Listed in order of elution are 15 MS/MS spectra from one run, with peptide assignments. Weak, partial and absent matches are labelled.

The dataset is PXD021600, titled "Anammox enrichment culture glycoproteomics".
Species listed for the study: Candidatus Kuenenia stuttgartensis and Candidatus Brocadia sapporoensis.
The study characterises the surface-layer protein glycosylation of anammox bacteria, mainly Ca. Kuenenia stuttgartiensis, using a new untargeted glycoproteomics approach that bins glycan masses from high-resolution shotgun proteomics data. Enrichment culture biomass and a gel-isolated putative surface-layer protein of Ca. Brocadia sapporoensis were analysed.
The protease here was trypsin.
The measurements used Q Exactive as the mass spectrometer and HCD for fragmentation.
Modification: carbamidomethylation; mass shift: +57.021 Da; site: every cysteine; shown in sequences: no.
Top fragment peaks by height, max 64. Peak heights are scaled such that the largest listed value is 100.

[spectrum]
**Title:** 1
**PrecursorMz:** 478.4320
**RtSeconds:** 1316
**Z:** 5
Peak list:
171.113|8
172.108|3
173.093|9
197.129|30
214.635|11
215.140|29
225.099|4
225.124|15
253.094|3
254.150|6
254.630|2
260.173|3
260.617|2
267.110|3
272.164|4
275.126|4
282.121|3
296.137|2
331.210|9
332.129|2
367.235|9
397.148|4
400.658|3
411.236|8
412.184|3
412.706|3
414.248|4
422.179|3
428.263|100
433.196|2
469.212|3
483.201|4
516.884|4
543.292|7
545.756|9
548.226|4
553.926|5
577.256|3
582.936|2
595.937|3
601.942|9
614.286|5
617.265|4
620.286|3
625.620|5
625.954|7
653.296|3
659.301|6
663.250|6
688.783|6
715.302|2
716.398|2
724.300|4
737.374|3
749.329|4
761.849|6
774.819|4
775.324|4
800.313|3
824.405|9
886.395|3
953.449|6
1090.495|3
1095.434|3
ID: ELGITAGSHSAHHHESGHDPAAR(+14.02)
Estimated probability: 0.90
Other possibilities: none in contention
Neutral mass: 2387.124 Da
Peaks accounted for: y2 (260.173); y3 (331.210); y4 (428.263); y4^2 (214.635); y5 (543.292); y7 (737.374); y8 (824.405); y8^2 (412.706); y9 (953.449); y10 (1090.495); y10^2 (545.756); y11^2 (614.286); y14^2 (761.849); y15^3 (553.926); y16^3 (582.936); y17^3 (601.942); y18^3 (625.620); y19^3 (659.301); y1-NH3 (172.108); y4-NH3 (411.236); b2-H2O (225.124); a2 (215.140); a3 (272.164); internal LG (171.113); internal TA (173.093); internal SH (225.099); internal HD (253.094); internal HE (267.110); internal HH (275.126); internal GSH (282.121); internal HSA (296.137); internal SGHD (397.148); internal HHH (412.184); internal HSAH (433.196); y18^3+i (625.954)

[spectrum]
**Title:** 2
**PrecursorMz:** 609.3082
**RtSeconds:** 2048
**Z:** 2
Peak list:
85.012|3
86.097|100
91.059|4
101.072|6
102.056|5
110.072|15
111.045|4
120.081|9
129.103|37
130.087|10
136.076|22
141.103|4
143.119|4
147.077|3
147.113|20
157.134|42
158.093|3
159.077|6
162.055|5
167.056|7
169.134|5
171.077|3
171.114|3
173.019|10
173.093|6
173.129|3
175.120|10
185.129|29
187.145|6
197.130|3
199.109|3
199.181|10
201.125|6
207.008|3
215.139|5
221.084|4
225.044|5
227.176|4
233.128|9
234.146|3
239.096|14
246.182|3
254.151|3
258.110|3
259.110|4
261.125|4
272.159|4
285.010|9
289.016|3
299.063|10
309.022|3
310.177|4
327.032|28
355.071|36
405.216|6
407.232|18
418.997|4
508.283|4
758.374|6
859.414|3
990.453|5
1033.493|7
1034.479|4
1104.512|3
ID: unknown
Neutral mass: 1216.602 Da

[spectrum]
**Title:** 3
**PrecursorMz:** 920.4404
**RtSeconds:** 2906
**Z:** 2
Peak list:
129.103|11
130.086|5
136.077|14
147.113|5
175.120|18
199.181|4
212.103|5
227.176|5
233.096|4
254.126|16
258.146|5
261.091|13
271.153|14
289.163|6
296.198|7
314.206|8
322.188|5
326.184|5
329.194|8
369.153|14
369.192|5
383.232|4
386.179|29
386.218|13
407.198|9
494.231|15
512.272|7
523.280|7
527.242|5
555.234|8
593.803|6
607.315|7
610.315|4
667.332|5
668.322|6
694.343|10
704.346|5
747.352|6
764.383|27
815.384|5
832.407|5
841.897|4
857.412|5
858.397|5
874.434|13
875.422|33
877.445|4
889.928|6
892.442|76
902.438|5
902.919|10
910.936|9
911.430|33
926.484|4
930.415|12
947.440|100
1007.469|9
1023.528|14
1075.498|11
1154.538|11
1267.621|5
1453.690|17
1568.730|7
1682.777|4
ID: NRDWLFDQPGSHGPGR with an M+1 precursor
Estimated probability: 0.99
Other possibilities: none in contention
Neutral mass: 1838.866 Da (M+1 peak)
Peaks accounted for: y1 (175.120); y3 (329.194); y4 (386.218); y5 (523.280); y7 (667.332); y8 (764.383); y9 (892.442); y10 (1007.469); y11 (1154.538); y12 (1267.621); y13 (1453.690); y14 (1568.730); b2 (271.153); b3 (386.179); b6 (832.407); b7 (947.440); b8 (1075.498); y4-NH3 (369.192); y8-NH3 (747.352); y9-H2O (874.434); y9-NH3 (875.422); b2-NH3 (254.126); b3-NH3 (369.153); b4-NH3 (555.234); b5-NH3 (668.322); b6-NH3 (815.384); b7-NH3 (930.415); precursor-H2O^2 (910.936); precursor-NH3^2 (911.430); internal GPG (212.103)

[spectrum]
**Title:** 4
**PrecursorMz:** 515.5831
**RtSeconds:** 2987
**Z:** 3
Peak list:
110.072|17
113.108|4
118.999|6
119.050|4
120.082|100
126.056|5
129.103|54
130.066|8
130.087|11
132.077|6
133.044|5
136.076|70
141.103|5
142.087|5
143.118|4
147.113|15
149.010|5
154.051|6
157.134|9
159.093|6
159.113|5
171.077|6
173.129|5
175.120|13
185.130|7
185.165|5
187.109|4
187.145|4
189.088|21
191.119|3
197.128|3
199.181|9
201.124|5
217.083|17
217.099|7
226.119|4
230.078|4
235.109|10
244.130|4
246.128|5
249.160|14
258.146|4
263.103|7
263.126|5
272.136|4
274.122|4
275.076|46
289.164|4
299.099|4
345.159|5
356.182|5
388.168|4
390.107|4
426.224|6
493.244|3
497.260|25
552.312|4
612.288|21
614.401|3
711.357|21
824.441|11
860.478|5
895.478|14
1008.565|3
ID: FN(+0.98)NCLAIVDAHNR
Estimated probability: 0.95
Other possibilities: none in contention
Neutral mass: 1543.727 Da
Peaks accounted for: y1 (175.120); y2 (289.164); y3 (426.224); y4 (497.260); y5 (612.288); y6 (711.357); y6^2 (356.182); y7 (824.441); y8 (895.478); y9 (1008.565); b2 (263.103); y2-NH3 (272.136); a2 (235.109); internal CLA (345.159); internal NCL (388.168); internal N(+0.98)NC (390.107); immonium H (110.072); immonium F (120.082); immonium C(cam) (133.044)

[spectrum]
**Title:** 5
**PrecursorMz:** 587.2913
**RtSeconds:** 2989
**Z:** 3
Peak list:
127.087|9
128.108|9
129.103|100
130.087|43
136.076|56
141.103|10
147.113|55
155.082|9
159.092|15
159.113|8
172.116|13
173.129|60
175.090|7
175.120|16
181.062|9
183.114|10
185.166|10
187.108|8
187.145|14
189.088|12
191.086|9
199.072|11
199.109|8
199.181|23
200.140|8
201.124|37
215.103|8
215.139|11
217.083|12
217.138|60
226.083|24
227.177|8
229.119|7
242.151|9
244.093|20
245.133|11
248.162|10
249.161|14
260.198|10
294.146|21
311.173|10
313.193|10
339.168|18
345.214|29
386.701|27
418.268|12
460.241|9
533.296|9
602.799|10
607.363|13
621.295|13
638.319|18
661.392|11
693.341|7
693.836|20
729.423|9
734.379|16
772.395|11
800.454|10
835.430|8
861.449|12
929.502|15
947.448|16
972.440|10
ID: ENLQAMD(-18.01)ESVKDASLK
Estimated probability: 0.60
Other possibilities: ENLQAMDE(-18.01)SVKDASLK, 0.15; ENLQAMDES(-18.01)VKDASLK, 0.10
Neutral mass: 1758.852 Da
Peaks accounted for (best match): y1 (147.113); y2 (260.198); y4 (418.268); y5 (533.296); y6 (661.392); y11^2 (602.799); y12^2 (638.319); b2 (244.093); y1-H2O (129.103); y1-NH3 (130.087); y4-NH3^2 (201.124); y13-H2O^2 (693.341); y13-NH3^2 (693.836); b2-H2O (226.083); b3-H2O (339.168)

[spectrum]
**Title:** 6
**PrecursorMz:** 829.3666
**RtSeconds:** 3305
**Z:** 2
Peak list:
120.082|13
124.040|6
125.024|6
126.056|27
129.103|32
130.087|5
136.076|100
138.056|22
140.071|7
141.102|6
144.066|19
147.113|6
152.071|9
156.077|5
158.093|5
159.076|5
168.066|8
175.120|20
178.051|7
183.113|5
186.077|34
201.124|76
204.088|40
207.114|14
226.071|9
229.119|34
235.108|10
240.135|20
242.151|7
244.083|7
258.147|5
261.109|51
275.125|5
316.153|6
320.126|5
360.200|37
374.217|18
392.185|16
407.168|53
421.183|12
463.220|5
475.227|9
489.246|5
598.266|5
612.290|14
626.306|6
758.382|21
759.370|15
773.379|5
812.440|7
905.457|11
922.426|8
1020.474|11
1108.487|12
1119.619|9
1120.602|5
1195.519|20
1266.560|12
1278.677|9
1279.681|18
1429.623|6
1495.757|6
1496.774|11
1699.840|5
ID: DIYASGT(+27.99)YFHDGGAR
Estimated probability: 0.85
Other possibilities: none in contention
Neutral mass: 1656.719 Da
Peaks accounted for: y1 (175.120); y4 (360.200); y5 (475.227); y6 (612.290); y8 (922.426); y10 (1108.487); y11 (1195.519); y11^2 (598.266); y12 (1266.560); y13 (1429.623); b2 (229.119); b3 (392.185); b4 (463.220); y1-NH3 (158.093); a2 (201.124); immonium F (120.082); immonium Y (136.076)

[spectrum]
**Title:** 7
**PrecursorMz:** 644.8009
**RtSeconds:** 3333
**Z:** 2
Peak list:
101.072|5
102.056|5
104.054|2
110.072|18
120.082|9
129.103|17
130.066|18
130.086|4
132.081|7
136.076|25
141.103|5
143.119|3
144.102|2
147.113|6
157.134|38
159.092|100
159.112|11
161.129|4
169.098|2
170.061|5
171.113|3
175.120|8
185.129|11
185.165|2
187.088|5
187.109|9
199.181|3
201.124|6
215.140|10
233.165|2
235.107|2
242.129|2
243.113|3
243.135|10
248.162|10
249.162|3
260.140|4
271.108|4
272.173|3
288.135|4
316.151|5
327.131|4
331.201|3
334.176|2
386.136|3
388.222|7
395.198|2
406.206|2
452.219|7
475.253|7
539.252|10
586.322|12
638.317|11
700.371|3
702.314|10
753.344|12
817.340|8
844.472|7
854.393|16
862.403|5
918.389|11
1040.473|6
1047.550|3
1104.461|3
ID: no reliable match
Neutral mass: 1287.587 Da

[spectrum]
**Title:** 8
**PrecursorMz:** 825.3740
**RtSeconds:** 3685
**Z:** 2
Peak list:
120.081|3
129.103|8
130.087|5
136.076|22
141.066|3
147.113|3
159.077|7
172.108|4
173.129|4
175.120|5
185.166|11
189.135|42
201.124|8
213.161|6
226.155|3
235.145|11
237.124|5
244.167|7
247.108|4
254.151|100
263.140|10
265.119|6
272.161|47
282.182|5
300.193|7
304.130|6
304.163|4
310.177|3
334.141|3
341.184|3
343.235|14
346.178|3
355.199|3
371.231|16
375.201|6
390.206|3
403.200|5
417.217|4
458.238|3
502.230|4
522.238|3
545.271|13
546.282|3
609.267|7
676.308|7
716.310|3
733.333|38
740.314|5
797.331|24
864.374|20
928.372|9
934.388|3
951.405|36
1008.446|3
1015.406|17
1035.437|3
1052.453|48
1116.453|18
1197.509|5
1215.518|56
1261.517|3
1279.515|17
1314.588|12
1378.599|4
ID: ASIVYTSMGMSM(+15.99)ADR(+14.02)
Estimated probability: 0.75
Other possibilities: ASIVYTSMGMSM(+15.99)AD(+14.02)R, 0.15
Neutral mass: 1648.733 Da
Peaks accounted for (best match): y1 (189.135); y2 (304.163); y3 (375.201); y4 (522.238); y5 (609.267); y6 (740.314); y7 (797.331); y8 (928.372); y9 (1015.406); y10 (1116.453); y11 (1279.515); b2 (159.077); b3 (272.161); b4 (371.231); y1-NH3 (172.108); y4-CH4SO (458.238); y5-CH4SO (545.271); y6-CH4SO (676.308); y7-CH4SO (733.333); y8-CH4SO (864.374); y9-CH4SO (951.405); y10-CH4SO (1052.453); y11-CH4SO (1215.518); y11-H2O (1261.517); y12-CH4SO (1314.588); b2-H2O (141.066); b3-H2O (254.151); a3 (244.167); a4 (343.235); internal SI-CO (173.129); internal IV-CO (185.166); internal SI (201.124); internal IV (213.161); internal VY-CO (235.145); internal YT-CO (237.124); internal YT-H2O (247.108); internal VY (263.140); internal YT (265.119); internal SIV-H2O (282.182); internal SIV (300.193); immonium Y (136.076)

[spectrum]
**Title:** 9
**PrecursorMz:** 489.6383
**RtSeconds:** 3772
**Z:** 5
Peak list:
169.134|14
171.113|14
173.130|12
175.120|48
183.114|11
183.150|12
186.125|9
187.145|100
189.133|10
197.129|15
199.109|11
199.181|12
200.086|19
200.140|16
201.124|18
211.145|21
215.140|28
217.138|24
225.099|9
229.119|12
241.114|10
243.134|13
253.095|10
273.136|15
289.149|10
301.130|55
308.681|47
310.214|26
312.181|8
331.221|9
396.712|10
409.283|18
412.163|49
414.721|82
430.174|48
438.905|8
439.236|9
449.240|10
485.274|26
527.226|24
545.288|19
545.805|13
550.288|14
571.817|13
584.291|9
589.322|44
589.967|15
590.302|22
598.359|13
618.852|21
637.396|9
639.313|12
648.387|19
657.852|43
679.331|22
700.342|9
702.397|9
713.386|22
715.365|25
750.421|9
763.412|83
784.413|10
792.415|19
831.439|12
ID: HYEPMENLDHSIFIEQERR with an M+1 precursor
Estimated probability: 0.98
Other possibilities: none in contention
Neutral mass: 2443.155 Da (M+1 peak)
Peaks accounted for: y1 (175.120); y2 (331.221); y8^2 (545.805); y9^2 (589.322); y10^2 (657.852); y10^3 (438.905); y11^2 (715.365); b2 (301.130); b3 (430.174); b4 (527.226); y5-NH3 (700.342); b3-H2O (412.163); a2 (273.136); y10^3+i (439.236)

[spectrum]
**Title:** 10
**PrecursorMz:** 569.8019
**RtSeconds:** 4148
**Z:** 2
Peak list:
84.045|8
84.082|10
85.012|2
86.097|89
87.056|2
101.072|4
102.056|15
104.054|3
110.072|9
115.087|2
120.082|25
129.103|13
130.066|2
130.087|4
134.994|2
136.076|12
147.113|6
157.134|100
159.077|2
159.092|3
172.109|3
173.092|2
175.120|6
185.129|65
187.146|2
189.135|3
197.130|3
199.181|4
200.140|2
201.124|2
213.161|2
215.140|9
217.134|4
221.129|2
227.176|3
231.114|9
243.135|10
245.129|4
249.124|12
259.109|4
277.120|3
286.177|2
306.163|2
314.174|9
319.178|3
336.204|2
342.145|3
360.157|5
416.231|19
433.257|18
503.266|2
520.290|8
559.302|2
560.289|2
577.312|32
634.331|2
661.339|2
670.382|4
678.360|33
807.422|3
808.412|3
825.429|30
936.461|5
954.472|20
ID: ALEFTGSPFR(+14.02)
Estimated probability: 0.90
Other possibilities: none in contention
Neutral mass: 1137.589 Da
Peaks accounted for: y1 (189.135); y2 (336.204); y3 (433.257); y4 (520.290); y5 (577.312); y6 (678.360); y7 (825.429); y8 (954.472); b2 (185.129); b3 (314.174); y1-NH3 (172.109); y2-NH3 (319.178); y3-NH3 (416.231); y4-NH3 (503.266); y5-H2O (559.302); y5-NH3 (560.289); y6-NH3 (661.339); y7-H2O (807.422); y8-H2O (936.461); a2 (157.134); a3 (286.177); internal TG (159.077); internal LE-CO (215.140); internal PF-CO (217.134); internal FT-CO (221.129); internal FT-H2O (231.114); internal LE (243.135); internal PF (245.129); internal FT (249.124); internal EF-H2O (259.109); internal EF (277.120); immonium E-H2O (84.045); immonium L/I (86.097); immonium E (102.056); immonium F (120.082)

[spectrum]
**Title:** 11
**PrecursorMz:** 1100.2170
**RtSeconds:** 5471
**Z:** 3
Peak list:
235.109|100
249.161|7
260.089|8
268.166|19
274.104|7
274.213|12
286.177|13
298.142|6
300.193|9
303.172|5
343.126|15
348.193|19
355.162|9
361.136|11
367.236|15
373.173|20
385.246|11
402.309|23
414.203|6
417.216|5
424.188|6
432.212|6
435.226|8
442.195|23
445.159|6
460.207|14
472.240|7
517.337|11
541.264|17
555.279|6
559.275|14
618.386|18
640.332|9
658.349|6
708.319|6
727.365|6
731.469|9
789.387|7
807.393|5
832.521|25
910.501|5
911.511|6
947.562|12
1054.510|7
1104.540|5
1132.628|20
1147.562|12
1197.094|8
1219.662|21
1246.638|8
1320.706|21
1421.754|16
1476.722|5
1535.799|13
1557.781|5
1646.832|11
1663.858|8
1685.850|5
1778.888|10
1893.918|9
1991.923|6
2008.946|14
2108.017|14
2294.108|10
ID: AYLSGDTVVVSVVDDDQNTTSGQDTLTDKLK(+14.02)
Estimated probability: 0.55
Other possibilities: AYLSGDTVVVSVVDDDQNTTSGQDTLTDK(+14.02)LK, 0.25
Neutral mass: 3297.629 Da
Peaks accounted for (best match): y2 (274.213); y3 (402.309); y4 (517.337); y5 (618.386); y6 (731.469); y7 (832.521); y10 (1132.628); y11 (1219.662); y12 (1320.706); y13 (1421.754); y14 (1535.799); y15 (1663.858); y16 (1778.888); y17 (1893.918); y18 (2008.946); y19 (2108.017); y19^2 (1054.510); y21 (2294.108); y21^2 (1147.562); y22^2 (1197.094); y23^2 (1246.638); b2 (235.109); b3 (348.193); b4 (435.226); b7 (708.319); b8 (807.393); y15-NH3 (1646.832); y18-NH3 (1991.923); b4-H2O (417.216); b8-H2O (789.387); internal SGD (260.089); internal VVS-H2O (268.166); internal GDT (274.104); internal VVS (286.177); internal TVV (300.193); internal SGDT (361.136); internal LSGD (373.173); internal VVVS (385.246); internal VDDD (445.159)

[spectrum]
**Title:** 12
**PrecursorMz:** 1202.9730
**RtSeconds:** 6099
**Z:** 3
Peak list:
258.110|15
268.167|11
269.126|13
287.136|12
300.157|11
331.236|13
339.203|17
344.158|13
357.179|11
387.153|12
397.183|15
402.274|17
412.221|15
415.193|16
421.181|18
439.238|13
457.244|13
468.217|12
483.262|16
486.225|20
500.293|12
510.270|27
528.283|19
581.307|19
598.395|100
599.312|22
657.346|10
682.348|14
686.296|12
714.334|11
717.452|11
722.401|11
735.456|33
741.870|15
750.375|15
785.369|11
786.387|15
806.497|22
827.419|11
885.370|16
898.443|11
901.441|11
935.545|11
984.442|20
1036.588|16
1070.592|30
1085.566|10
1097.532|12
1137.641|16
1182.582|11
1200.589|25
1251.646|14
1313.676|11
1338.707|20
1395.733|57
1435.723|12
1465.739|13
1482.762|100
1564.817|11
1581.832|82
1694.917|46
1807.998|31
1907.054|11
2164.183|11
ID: AALGSGAATNSLADIEGAEVLIVSGSNTTEAHPVAALK with an M+1 precursor
Estimated probability: 0.99
Other possibilities: none in contention
Neutral mass: 3605.897 Da (M+1 peak)
Peaks accounted for: y3 (331.236); y4 (402.274); y6 (598.395); y7 (735.456); y8 (806.497); y9 (935.545); y10 (1036.588); y11 (1137.641); y13 (1338.707); y14 (1395.733); y15 (1482.762); y16 (1581.832); y17 (1694.917); y18 (1807.998); y19 (1907.054); y22 (2164.183); b6 (457.244); b7 (528.283); b8 (599.312); b11 (901.441); b13 (1085.566); b14 (1200.589); b15 (1313.676); y15-NH3 (1465.739); y16-NH3 (1564.817); b6-H2O (439.238); b7-H2O (510.270); b8-H2O (581.307); b9-H2O (682.348); b14-H2O (1182.582); internal EGA (258.110); internal PVA (268.167); internal ATN-H2O (269.126); internal ATN (287.136); internal LAD (300.157); internal PVAA (339.203); internal GAEV (357.179); internal EGAE (387.153)

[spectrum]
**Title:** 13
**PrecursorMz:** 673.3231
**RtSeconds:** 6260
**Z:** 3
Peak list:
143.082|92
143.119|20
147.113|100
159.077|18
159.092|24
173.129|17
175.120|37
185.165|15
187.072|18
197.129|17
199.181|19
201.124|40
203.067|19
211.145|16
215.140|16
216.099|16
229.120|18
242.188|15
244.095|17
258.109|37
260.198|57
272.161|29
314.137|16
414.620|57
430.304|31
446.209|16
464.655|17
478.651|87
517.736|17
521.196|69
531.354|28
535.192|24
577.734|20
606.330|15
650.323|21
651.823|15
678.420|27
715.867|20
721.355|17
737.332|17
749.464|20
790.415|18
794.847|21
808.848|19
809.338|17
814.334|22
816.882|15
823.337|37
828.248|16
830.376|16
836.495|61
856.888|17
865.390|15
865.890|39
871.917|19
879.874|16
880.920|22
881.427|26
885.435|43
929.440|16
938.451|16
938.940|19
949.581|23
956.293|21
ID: AADSQDSDQLLSAFTGLLK + a potassium ion in place of a proton (+37.956 Da) (site open)
Estimated probability: 0.90
Other possibilities: none in contention
Neutral mass: 2016.947 Da
Peaks accounted for: y1 (147.113); y2 (260.198); y4 (430.304); y5 (531.354); y6 (678.420); y7 (749.464); y8 (836.495); y9 (949.581); y13^2 (715.867); y16^2 (880.920); y17^2 (938.451); b2 (143.082); b3 (258.109); b8 (828.248); b9 (956.293); y2-H2O (242.188); y16-H2O^2 (871.917); y17-H2O^2 (929.440); internal LSA (272.161); y16^2+i (881.427)

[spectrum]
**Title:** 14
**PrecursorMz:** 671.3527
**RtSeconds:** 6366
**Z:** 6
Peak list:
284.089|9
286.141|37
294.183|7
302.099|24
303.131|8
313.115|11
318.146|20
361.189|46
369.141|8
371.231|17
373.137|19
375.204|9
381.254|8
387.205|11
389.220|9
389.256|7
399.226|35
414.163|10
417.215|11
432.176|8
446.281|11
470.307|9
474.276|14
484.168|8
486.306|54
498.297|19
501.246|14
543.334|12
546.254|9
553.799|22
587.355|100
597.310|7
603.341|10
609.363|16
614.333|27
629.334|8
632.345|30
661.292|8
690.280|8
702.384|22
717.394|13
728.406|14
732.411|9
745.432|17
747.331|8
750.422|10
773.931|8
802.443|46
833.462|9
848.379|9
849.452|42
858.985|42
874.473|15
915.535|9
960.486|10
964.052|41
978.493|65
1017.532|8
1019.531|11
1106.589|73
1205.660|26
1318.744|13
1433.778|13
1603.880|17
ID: VFNISALEAGEDPYGVESNTPIIGLDLVKEFDTPTLR with an M+3 precursor
Estimated probability: 0.95
Other possibilities: none in contention
Neutral mass: 4022.073 Da (M+3 peak)
Peaks accounted for: y3 (389.256); y4 (486.306); y5 (587.355); y5^2 (294.183); y6 (702.384); y7 (849.452); y8 (978.493); y9 (1106.589); y9^2 (553.799); y10 (1205.660); y10^2 (603.341); y11 (1318.744); y12 (1433.778); y12^2 (717.394); y13^2 (773.931); y14 (1603.880); y14^2 (802.443); y15^2 (858.985); y16^2 (915.535); y17^2 (964.052); b3 (361.189); b4 (474.276); b6 (632.345); b7 (745.432); b8 (874.473); y8-H2O (960.486); b6-H2O (614.333); b7-NH3 (728.406); a4 (446.281); internal GED-H2O (284.089); internal GVE (286.141); internal GED (302.099); internal SNT (303.131); internal PYG (318.146); internal AGED (373.137); internal FNI (375.204); internal PIIG (381.254); internal IGLD (399.226); internal PYGV (417.215); internal ESNT (432.176); internal PIIGLD (609.363)

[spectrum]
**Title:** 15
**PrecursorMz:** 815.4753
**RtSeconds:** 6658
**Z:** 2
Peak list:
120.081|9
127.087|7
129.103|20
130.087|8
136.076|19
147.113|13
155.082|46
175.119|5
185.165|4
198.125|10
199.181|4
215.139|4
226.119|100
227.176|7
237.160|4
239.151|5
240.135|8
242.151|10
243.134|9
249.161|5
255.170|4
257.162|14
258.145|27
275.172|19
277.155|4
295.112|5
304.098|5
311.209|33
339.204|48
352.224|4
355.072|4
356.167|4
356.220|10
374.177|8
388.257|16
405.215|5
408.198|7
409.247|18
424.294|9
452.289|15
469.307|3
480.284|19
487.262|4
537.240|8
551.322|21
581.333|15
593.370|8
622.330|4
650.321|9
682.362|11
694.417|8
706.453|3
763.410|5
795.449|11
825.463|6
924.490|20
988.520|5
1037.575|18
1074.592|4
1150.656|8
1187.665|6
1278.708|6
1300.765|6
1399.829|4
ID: (+27.99)-LLPGALIELMYIQK
Estimated probability: 0.90
Other possibilities: none in contention
Neutral mass: 1628.936 Da
Peaks accounted for: y1 (147.113); y2 (275.172); y3 (388.257); y4 (551.322); y5 (682.362); y6 (795.449); y7 (924.490); y8 (1037.575); y9 (1150.656); y11 (1278.708); b2 (255.170); b3 (352.224); b4 (409.247); b5 (480.284); b6 (593.370); b7 (706.453); y1-H2O (129.103); y1-NH3 (130.087); y2-H2O (257.162); y2-NH3 (258.145); b2-H2O (237.160); a2 (227.176); a5 (452.289); internal PGA (226.119); internal GAL (242.151); internal LPGA (339.204); internal ELM-H2O (356.167); internal LIE (356.220); internal ELM (374.177); internal YIQ (405.215); internal LMY (408.198); internal LIEL (469.307); internal IELM (487.262); internal ELMY (537.240); internal PGALIE (581.333); immonium Y (136.076)